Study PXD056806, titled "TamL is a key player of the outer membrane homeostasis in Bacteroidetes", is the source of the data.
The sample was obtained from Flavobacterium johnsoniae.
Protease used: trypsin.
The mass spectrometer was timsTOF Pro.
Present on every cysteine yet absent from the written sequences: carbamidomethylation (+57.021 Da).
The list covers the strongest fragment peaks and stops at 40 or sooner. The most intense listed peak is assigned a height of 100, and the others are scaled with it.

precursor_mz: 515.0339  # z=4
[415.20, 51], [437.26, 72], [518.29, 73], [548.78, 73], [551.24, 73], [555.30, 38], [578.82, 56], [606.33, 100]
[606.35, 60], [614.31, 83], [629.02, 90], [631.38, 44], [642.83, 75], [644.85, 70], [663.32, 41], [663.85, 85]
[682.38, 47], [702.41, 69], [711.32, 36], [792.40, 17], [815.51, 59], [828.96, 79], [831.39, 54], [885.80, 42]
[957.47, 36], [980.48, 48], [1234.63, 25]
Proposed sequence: ATIDLDDKELQIAIKGDAK (highly likely, 90%)
Calculated mass: 2056.1052 Da
Error: +0.6 ppm
Cleavages seen: 6 of 18
Protein: Outer membrane transport energization protein ExbD (SAMN05444388_11112, A0A1M5T6Z3)
Residues: 158-176
Protein's organism: Flavobacterium johnsoniae
Observed mass: 2056.106 Da
Order not fixed by the main ion series: A1-T2, I3-D4, L5-Q11, K15-K19
Assignments: 518.29: y5; 548.78: b10-H2O(2+); 629.02: y17(3+); 631.38: y6; 702.41: y7; 815.51: y8; 828.96: y15(2+)